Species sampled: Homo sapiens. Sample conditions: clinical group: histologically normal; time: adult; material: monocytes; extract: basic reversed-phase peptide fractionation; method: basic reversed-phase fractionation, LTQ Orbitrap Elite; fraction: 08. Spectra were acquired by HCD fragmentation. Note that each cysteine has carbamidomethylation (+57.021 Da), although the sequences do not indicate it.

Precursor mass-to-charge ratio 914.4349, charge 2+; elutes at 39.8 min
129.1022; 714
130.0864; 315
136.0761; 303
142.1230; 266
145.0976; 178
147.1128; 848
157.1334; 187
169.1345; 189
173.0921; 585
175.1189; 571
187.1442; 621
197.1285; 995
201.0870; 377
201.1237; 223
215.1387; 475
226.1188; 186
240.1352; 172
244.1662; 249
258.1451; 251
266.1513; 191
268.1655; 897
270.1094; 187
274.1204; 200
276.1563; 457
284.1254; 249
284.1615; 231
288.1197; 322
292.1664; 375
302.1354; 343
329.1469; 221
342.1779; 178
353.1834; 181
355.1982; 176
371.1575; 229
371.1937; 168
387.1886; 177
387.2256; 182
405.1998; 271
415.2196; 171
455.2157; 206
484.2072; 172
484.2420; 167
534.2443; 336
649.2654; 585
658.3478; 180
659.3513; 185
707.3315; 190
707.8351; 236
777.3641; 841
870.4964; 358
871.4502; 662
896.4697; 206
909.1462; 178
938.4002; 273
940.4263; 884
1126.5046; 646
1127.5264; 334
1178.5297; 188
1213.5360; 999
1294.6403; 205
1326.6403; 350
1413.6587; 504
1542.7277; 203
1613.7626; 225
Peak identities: 129.1022 y1-H2O | 130.0864 y1-NH3 | 136.0761 Y immonium | 145.0976 internal TA-CO | 147.1128 y1 | 173.0921 internal TA | 187.1442 a2 | 197.1285 b2-H2O | 201.0870 internal AE | 201.1237 internal SL | 215.1387 b2 | 258.1451 y2-H2O | 268.1655 b3-H2O | 270.1094 internal AES-H2O | 274.1204 internal SW | 276.1563 y2 | 284.1254 internal TAE-H2O | 288.1197 internal AES | 292.1664 internal YK | 302.1354 internal TAE | 387.1886 y3-H2O | 387.2256 a4 | 405.1998 y3 | 415.2196 b4 | 484.2420 b5-H2O | 534.2443 y4 | 649.2654 y5 | 707.3315 y11^2 | 707.8351 y11^2 iso1 | 777.3641 y6 | 940.4263 y7 | 1126.5046 y8 | 1213.5360 y9 | 1294.6403 b11 | 1326.6403 y10 | 1413.6587 y11
Peptide candidates:
  LTAESLSWYKDEEEK 99%
Mass error: -1.2 ppm
Explained intensity: 70%
Bonds covered: 12 of 14
Order not shown by the fragments: L1-T2, A3-E4